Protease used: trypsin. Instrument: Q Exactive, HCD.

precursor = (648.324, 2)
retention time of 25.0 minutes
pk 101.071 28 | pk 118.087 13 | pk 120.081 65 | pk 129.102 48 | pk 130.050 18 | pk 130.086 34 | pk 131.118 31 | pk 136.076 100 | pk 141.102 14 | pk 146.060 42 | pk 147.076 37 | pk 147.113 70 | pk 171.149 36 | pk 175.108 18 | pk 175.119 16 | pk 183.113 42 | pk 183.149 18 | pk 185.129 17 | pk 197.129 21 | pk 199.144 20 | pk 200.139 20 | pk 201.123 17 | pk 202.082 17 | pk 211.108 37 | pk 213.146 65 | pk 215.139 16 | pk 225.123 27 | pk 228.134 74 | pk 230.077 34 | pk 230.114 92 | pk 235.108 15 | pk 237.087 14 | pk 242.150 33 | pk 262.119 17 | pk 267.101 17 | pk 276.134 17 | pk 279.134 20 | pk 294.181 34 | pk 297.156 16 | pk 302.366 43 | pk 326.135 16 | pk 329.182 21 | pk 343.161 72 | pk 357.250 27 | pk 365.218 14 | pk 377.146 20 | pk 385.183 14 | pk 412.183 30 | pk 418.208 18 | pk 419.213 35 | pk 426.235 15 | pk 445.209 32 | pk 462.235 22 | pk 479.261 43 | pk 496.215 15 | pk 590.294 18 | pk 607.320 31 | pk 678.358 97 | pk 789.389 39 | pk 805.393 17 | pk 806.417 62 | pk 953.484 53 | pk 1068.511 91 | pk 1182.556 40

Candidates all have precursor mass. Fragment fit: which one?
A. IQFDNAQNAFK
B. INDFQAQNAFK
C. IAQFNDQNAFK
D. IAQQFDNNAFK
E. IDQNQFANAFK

The answer is B. Match counts for b and y ions: 8 for A, 12 for B, 7 for C, 7 for D and 5 for E.

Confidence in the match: near certain, 99%
Annotated peaks: 101.071 [immonium Q], 120.081 [immonium F], 129.102 [y1-H2O], 130.086 [y1-NH3], 147.113 [y1], 200.139 [a2], 202.082 [int ND-CO], 211.108 [b2-NH3], 228.134 [b2], 230.077 [int ND], 276.134 [int FQ], 294.181 [y2], 326.135 [b3-NH3], 343.161 [b3], 365.218 [y3], 377.146 [int NDF], 385.183 [int AQNA], 462.235 [y4-NH3], 479.261 [y4], 590.294 [y5-NH3], 607.320 [y5], 678.358 [y6], 789.389 [y7-NH3], 806.417 [y7], 953.484 [y8], 1068.511 [y9], 1182.556 [y10]